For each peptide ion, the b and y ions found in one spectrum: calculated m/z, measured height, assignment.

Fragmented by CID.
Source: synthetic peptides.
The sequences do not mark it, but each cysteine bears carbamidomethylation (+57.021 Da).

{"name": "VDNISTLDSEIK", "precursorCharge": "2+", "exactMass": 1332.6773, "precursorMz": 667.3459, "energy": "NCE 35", "mz_values": [215.103, 260.197, 329.146, 389.239, 442.230, 476.271, 503.277, 529.262, 560.298, 591.298, 617.812, 630.309, 704.383, 743.393, 805.430, 858.420, 892.462, 1005.546, 1074.495, 1119.589, 1187.579, 1234.616], "intensity_values": [4, 2, 14, 2, 21, 7, 3, 5, 9, 18, 4, 4, 12, 6, 21, 4, 100, 7, 2, 7, 7, 1], "ion": ["b2", "y2", "b3", "y3", "b4", "y4", "y9++", "b5", "y10++", "y5", "y11++", "b6", "y6", "b7", "y7", "b8", "y8", "y9", "b10", "y10", "b11", "y11"]}

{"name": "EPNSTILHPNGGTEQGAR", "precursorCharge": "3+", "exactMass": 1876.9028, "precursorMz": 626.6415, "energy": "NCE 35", "mz_values": [303.178, 341.146, 388.188, 431.236, 493.736, 529.225, 552.278, 560.279, 562.266, 580.788, 609.299, 618.808, 661.326, 675.350, 718.348, 725.873, 769.390, 775.369, 788.374, 826.411, 852.403, 874.937, 892.452, 986.465], "intensity_values": [3, 3, 2, 7, 49, 8, 10, 7, 69, 3, 56, 92, 3, 100, 3, 80, 26, 2, 2, 16, 3, 15, 3, 8], "ion": ["y3", "b3", "y8++", "y4", "y10++", "b5", "b10++", "y5", "y11++", "b11++", "b12++", "y12++", "y6", "y13++", "y7", "y14++", "y15++", "y8", "b15++", "y16++", "b17++", "y17++", "b8", "y10"]}

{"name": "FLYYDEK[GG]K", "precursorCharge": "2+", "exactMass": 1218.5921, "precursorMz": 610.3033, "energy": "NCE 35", "mz_values": [261.160, 389.251, 424.223, 480.227, 518.293, 537.251, 587.286, 633.320, 702.313, 796.384, 831.356, 959.447, 1072.531, 1073.494], "intensity_values": [30, 10, 21, 40, 12, 8, 15, 29, 7, 53, 5, 100, 3, 7], "ion": ["b2", "y2", "b3", "y6++", "y3", "b7++", "b4", "y4", "b5", "y5", "b6", "y6", "y7", "b7"]}

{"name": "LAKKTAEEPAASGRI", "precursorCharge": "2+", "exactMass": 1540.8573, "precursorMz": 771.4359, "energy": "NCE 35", "mz_values": [313.223, 345.224, 432.257, 441.318, 503.294, 542.366, 574.331, 613.403, 615.328, 671.383, 679.375, 705.889, 714.894, 742.446, 800.426, 871.488, 929.469, 968.541, 1000.506, 1039.578, 1101.553, 1110.615, 1197.647, 1229.648, 1357.743], "intensity_values": [6, 2, 6, 12, 5, 8, 2, 10, 37, 78, 69, 16, 49, 25, 36, 40, 34, 1, 53, 5, 100, 7, 3, 28, 1], "ion": ["b3", "y3", "y4", "b4", "y5", "b5", "y6", "b6", "y12++", "y7", "y13++", "b14++", "y14++", "b7", "y8", "b8", "y9", "b9", "y10", "b10", "y11", "b11", "b12", "y12", "y13"]}

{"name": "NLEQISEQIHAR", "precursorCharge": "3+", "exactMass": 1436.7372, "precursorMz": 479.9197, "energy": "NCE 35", "mz_values": [228.134, 357.177, 377.204, 383.215, 420.720, 541.291, 596.801, 598.320, 605.812, 662.354], "intensity_values": [8, 3, 1, 1, 11, 11, 17, 2, 100, 3], "ion": ["b2", "b3", "y6++", "y3", "y7++", "y9++", "b10++", "b5", "y10++", "y11++"]}

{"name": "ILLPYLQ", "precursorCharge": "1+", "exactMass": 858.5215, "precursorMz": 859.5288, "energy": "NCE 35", "mz_values": [260.160, 520.277, 600.376, 633.361, 713.460, 746.445], "intensity_values": [2, 100, 20, 20, 56, 3], "ion": ["y2", "y4", "b5", "y5", "b6", "y6"]}

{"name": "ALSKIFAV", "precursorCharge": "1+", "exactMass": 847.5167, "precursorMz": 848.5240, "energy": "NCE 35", "mz_values": [400.255, 513.340, 577.371, 660.408, 664.403, 731.445], "intensity_values": [13, 48, 5, 56, 9, 100], "ion": ["b4", "b5", "y5", "b6", "y6", "b7"]}

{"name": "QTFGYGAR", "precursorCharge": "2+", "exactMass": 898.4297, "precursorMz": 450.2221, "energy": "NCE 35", "mz_values": [175.119, 230.114, 246.156, 262.135, 303.178, 335.669, 377.182, 466.241, 523.262, 670.331, 771.378], "intensity_values": [4, 7, 5, 11, 100, 20, 2, 11, 18, 18, 3], "ion": ["y1", "b2", "y2", "y5++", "y3", "y6++", "b3", "y4", "y5", "y6", "y7"]}